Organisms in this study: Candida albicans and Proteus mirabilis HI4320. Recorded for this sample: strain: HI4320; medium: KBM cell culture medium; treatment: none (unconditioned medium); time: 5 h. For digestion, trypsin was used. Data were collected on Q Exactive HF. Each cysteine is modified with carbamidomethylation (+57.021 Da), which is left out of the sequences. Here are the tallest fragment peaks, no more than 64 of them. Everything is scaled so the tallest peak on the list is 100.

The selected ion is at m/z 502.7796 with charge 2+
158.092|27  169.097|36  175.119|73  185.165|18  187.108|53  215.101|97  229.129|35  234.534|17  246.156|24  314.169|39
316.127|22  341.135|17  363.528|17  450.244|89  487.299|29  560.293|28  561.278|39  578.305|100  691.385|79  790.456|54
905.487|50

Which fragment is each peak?
175.119 -> y1 +R | 246.156 -> y2 +A | 450.244 -> y4 +GF | 578.305 -> y5 +Q | 691.385 -> y6 +I | 790.456 -> y7 +V | 905.487 -> y8 +D | 215.101 -> b2 +VD | 314.169 -> b3 +V | 158.092 -> y1-NH3 | 229.129 -> y2-NH3 | 561.278 -> y5-NH3 | 187.108 -> a2

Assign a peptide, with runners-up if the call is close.
VDVIQGFAR (high, 99%)

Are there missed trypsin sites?
No site was missed.

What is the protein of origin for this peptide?
Glutathione reductase (gor, B4EZ75, Proteus mirabilis), residues 108 to 116.

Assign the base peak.
The signal at m/z 578.305 corresponds to y5, namely the last 5 residues (QGFAR), charge 1+.

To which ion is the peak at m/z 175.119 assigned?
The ion at m/z 175.119 is y1, corresponding to the last residue (R), charge 1+.